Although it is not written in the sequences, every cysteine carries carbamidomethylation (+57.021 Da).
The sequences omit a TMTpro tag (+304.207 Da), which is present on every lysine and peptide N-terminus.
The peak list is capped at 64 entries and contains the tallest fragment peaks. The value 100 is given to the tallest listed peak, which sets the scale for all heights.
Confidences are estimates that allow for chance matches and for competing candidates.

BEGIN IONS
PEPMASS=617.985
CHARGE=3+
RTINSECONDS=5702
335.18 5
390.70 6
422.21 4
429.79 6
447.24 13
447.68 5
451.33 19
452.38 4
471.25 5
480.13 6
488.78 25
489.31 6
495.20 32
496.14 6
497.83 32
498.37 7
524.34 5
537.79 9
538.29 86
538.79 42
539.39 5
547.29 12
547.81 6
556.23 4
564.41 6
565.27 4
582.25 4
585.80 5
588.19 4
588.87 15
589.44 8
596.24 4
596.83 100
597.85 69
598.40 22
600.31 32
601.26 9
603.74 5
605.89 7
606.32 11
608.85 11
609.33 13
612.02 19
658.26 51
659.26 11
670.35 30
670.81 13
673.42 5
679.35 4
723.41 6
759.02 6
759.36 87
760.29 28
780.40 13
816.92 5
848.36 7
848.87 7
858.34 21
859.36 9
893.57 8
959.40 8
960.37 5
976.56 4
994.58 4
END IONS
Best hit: FGTLGLTVTYCCR, almost certain
Intensity explained: 49%; Backbone bonds with an ion: 8 of 12; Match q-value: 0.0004; Protein: Probable ATP-dependent RNA helicase DDX20 (DDX20, Q9UHI6); Position in protein: 403-415; Neutral mass: 1850.933 Da; Residues the ladder does not order: F1-L4, C12-R13
Peak annotations:
y2 +CR	335.18
y3 +C	495.20
y4 +Y	658.26
y6 +VT	858.34
y6++	429.79
y7 +T	959.40
b4	723.41
b5 +G	780.40
b6 +L	893.57
b6++	447.24
b7 +T	994.58
b7++	497.83
b8++ +V	547.29
b7-H2O	976.56
b7-H2O++	488.78
b8-H2O++	538.29
b9-H2O++	588.87
b10-H2O++	670.35
y5 or b11++	759.36
parent-H2O+++	612.02
y3 13C	496.14
y4 13C	659.26
y6 13C	859.36
y7 13C	960.37

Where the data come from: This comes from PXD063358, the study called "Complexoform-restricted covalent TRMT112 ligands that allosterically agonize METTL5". The sample was prepared from Homo sapiens. Sample conditions: strain: Ramos; material: cells; extract: streptavidin enrichment of probe-labelled proteins (protein-directed ABPP); method: TMT multiplex, MS3, Orbitrap; multiplexed conditions: DMSO or competitors FWG-1A, FWG-1B, FWG-2A, FWG-2B (50 µM, 3 h) followed by alkyne probes FWG-3A, FWG-3B, FWG-4A, FWG-4B (10 µM, 1 h); fraction: 01. Digestion: trypsin. The spectra were recorded with CID fragmentation. MS2 resolution: low (0.5 m/z tolerance).